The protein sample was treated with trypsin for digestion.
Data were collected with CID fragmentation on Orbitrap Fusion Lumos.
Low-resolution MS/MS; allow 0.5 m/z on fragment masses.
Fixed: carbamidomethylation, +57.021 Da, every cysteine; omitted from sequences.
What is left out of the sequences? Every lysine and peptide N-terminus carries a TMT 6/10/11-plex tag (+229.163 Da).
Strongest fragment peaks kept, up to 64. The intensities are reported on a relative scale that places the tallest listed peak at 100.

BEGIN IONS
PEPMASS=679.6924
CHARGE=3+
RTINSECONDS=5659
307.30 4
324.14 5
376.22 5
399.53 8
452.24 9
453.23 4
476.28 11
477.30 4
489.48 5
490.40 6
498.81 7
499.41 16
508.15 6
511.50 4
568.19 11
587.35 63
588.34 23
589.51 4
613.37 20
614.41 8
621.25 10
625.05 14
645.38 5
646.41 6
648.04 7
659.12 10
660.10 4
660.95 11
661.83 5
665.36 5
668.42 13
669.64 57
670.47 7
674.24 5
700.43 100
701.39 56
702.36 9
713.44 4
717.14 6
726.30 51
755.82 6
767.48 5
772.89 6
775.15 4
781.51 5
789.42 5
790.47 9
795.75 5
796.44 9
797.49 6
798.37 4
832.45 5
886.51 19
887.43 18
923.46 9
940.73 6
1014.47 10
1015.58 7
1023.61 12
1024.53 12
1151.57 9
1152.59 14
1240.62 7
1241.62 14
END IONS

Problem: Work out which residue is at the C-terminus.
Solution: Residue: arginine (R).

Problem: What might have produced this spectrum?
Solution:
- LEDLPPEQWSHTTVR	0.99

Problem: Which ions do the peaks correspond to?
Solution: 307.30 -> y5^2, 476.28 -> y4, 477.30 -> y4 isotope, 498.81 -> y8-H2O^2, 587.35 -> b3, 588.34 -> b3 isotope, 613.37 -> y5, 614.41 -> y5 isotope, 621.25 -> y10^2, 669.64 -> y11^2 or b9^2, 700.43 -> y6 or b4, 726.30 -> y12^2, 781.51 -> b11^2, 886.51 -> y7, 923.46 -> b14-NH3^2 or b14-H2O^2, 1014.47 -> y8, 1015.58 -> y8 isotope, 1023.61 -> b7, 1151.57 -> b8, 1240.62 -> y10